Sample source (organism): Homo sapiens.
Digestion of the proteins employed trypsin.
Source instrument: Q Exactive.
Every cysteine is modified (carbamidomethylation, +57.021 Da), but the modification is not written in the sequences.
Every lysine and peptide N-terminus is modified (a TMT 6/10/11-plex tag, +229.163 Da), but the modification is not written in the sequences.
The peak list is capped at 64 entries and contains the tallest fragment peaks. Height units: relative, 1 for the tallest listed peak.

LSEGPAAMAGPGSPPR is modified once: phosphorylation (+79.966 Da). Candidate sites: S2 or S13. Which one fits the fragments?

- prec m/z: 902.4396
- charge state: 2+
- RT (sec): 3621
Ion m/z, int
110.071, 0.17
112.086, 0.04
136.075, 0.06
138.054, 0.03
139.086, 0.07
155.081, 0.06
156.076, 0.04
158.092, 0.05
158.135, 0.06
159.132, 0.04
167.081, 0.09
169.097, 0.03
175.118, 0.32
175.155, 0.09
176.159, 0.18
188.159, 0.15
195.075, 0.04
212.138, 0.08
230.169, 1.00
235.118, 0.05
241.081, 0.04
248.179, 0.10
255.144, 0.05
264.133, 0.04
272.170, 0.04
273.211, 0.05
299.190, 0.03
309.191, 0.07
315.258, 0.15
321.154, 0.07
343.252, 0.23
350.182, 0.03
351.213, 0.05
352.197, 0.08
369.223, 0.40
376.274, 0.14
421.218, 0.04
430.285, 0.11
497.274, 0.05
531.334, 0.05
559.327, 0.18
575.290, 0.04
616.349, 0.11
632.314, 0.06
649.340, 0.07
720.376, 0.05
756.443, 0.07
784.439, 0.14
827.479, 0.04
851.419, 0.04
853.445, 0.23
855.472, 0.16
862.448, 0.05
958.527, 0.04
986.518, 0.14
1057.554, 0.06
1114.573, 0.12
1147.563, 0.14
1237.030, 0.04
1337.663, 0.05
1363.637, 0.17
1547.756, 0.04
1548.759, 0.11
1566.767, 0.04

The site is S13: LSEGPAAMAGPGS[+79.9663]PPR. The signal assigned to b3 at 559.327, b7 at 855.472 and b8 at 986.518 is compatible with S13 and not with S2.

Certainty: 99%
Ions assigned:
112.086	immonium R-17
155.081	internal GP
158.092	y1-17
169.097	internal PA
175.118	y1
230.169	tag ion
255.144	y2-17
272.170	y2
315.258	a1
343.252	b1
351.213	y3-18
352.197	y3-17
369.223	y3
430.285	b2
531.334	a3
559.327	b3
616.349	b4
649.340	y7-98
720.376	y8-98
756.443	a6
784.439	b6
827.479	a7
851.419	y9-98
853.445	prec-98(2+)
855.472	b7
958.527	a8
986.518	b8
1057.554	b9
1114.573	b10
1147.563	y13-98
1337.663	b13-98
1363.637	y15-98